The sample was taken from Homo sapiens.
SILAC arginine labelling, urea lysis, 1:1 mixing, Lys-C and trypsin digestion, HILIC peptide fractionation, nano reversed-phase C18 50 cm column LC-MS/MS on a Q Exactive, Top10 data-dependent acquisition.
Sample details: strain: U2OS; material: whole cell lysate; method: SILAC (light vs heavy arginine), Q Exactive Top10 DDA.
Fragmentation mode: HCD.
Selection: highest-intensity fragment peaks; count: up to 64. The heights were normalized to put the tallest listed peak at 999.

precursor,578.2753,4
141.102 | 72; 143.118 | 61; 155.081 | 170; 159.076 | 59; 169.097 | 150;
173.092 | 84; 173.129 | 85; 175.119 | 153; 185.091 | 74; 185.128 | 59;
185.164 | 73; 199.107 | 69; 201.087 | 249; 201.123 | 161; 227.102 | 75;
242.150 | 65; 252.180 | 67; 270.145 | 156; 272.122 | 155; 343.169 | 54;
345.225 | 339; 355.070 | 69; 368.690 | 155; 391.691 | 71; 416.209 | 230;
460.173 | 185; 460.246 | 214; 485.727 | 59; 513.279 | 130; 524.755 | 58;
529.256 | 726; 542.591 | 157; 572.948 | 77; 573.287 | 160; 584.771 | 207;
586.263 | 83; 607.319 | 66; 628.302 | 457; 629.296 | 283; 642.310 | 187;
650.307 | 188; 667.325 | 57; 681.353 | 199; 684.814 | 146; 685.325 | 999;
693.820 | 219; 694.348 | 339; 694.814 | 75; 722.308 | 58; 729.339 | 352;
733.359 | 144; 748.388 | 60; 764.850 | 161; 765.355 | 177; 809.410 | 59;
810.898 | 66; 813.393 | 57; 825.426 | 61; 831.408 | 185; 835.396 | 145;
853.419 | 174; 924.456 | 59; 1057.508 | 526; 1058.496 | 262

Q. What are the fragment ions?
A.
internal PA-CO: 141.102
internal GP: 155.081
internal PA: 169.097
internal AE-CO: 173.092
y1+: 175.119
internal AL: 185.128
internal EP-CO: 199.107
internal AE: 201.087
internal EP: 227.102
internal AAE: 272.122
b7++: 343.169
y3+: 345.225
b8++: 391.691
y7++: 416.209
y4+: 460.246
b5+: 513.279
y9++: 529.256
y15+++: 542.591
y10-H2O++: 584.771
y5+: 607.319
b6+: 628.302
y11++: 629.296
b7-H2O+: 667.325
y12-H2O++: 684.814
b7+: 685.325
y12++: 693.820
y6+: 694.348
y13++: 729.339
y14++: 764.850
b8-NH3+: 765.355
y15++: 813.393
a9+: 825.426
y7+: 831.408
b9-H2O+: 835.396
b9+: 853.419
b10+: 924.456
y9+: 1057.508

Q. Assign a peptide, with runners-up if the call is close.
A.
- GRDALDGPAAEAEPEHSFDGLR	confident